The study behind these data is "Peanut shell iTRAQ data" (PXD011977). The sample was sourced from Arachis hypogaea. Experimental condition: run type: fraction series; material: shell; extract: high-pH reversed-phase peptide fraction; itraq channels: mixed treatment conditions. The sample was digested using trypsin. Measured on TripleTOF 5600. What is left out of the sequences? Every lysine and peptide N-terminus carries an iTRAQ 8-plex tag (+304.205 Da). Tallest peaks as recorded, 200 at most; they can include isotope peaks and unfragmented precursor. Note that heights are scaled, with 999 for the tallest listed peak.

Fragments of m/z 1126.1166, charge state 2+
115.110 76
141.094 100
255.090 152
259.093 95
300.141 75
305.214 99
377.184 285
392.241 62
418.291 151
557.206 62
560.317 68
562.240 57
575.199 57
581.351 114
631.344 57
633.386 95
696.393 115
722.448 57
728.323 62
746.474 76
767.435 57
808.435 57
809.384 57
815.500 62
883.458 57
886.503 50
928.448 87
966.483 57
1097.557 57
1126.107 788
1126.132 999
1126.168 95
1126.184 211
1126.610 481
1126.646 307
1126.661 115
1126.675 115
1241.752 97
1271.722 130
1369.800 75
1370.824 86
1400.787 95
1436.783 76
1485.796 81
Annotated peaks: tag reporter (115.110); b1 (418.291); y5 (560.317); b2 (581.351); y6 (631.344); b3 (696.393); b4 (767.435); b7 (1097.557); precursor++ (1126.132); y12 (1241.752); y13 (1369.800); b10 (1436.783)
Leading candidate: LYDADQSLLLALANTGIR, 0.99
Mods: only the fixed ones
Molecular formula: C93[13C]7H167N26[15N]O31
Monoisotopic mass: 2250.2527 Da
Explained intensity: 31%
Bonds covered: 10 of 17
Measured neutral mass: 2250.219 Da
Residues whose order the peaks leave open: A11-L12, N14-R18